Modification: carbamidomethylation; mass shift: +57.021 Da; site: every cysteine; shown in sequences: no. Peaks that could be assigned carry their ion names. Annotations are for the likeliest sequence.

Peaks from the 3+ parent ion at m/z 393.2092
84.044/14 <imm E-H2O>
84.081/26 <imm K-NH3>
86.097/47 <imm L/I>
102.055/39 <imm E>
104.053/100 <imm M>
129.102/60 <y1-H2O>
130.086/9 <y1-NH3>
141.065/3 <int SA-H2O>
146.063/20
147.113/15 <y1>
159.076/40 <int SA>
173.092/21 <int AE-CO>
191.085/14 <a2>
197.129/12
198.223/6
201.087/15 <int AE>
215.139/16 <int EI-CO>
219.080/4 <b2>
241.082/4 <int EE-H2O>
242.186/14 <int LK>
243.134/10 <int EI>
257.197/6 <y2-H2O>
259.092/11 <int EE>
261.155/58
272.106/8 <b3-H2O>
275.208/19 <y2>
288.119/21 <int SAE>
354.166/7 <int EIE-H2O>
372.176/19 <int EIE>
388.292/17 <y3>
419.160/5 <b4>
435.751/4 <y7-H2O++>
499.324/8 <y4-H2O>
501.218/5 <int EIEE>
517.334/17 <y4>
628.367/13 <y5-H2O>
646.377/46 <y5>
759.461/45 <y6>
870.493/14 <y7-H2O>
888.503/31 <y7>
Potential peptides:
1. MSAEIEELKK, high, 99%
PTMs: none
Formula: C50H88N12O18S
Precursor error: -0.2 ppm
Backbone bonds with an ion: 8 of 9
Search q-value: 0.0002

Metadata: The origin of the sample is Schistosoma mansoni. Experimental condition: material: esophageal fragment; time: adult, 45 days after mouse infection. The peptides result from digestion with trypsin.